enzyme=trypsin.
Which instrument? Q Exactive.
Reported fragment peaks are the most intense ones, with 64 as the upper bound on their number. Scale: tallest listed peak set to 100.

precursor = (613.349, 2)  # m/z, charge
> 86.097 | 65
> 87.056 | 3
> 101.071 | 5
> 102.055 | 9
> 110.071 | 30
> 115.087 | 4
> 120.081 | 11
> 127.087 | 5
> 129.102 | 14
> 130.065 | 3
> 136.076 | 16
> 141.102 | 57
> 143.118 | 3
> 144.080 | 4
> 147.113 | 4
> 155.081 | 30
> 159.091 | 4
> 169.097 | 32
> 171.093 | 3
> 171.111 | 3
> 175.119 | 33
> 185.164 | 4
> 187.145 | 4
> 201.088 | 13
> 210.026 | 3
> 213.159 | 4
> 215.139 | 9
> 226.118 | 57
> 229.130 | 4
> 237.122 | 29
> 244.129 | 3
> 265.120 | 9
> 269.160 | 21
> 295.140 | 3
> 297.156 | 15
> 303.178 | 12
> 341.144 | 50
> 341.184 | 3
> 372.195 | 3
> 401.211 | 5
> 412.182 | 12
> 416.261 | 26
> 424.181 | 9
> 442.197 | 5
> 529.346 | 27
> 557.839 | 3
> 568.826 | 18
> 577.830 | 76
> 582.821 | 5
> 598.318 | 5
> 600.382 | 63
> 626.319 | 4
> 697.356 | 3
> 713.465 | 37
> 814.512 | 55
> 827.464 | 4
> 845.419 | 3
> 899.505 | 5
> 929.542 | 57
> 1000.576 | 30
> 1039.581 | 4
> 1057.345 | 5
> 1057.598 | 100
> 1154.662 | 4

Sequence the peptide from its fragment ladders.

For precursor m/z 613.349 and charge 2+: neutral mass 1224.683 Da.

y series, reading in from the C-terminus, initial value water plus a proton (19.018):
y1 175.119: +156.101 = R
y2 303.178: +128.059 = Q
y3 416.261: +113.083 = L/I
y4 529.346: +113.085 = L/I
y5 600.382: +71.036 = A
y6 713.465: +113.083 = L/I
y7 814.512: +101.047 = T
y8 929.542: +115.030 = D
y9 1000.576: +71.034 = A
y10 1057.598: +57.022 = G
y11 1154.662: +97.064 = P
What remains between the final y ion and the whole peptide (MH+)? 71.03 = A

Reading from the N-terminal end, the b series starts at a proton (1.007):
b2 169.097: +168.090 = possibly A + P
b3 226.118: +57.021 = G
b4 297.156: +71.038 = A
b5 412.182: +115.026 = D
b7 626.319: +214.137 = possibly L/I + T
b8 697.356: +71.037 = A

The match is the peptide APGADTLAILQR. Its calculated mass is 1224.683 Da. The mass differences alone cannot distinguish L from I.

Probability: 99%
Peaks accounted for:
m/z 86.097: L/I immonium
m/z 101.071: Q immonium
m/z 127.087: internal-PG-CO
m/z 141.102: a(2)
m/z 155.081: internal-PG
m/z 169.097: b(2)
m/z 175.119: y(1)
m/z 187.145: internal-TL-CO
m/z 215.139: internal-TL
m/z 226.118: b(3)
m/z 269.160: a(4)
m/z 297.156: b(4)
m/z 303.178: y(2)
m/z 341.144: internal-PGAD
m/z 412.182: b(5)
m/z 416.261: y(3)
m/z 529.346: y(4)
m/z 568.826: y(11)-H2O(2+)
m/z 577.830: y(11)(2+)
m/z 598.318: a(7)
m/z 600.382: y(5)
m/z 626.319: b(7)
m/z 697.356: b(8)
m/z 713.465: y(6)
m/z 814.512: y(7)
m/z 929.542: y(8)
m/z 1000.576: y(9)
m/z 1039.581: y(10)-H2O
m/z 1057.598: y(10)
m/z 1154.662: y(11)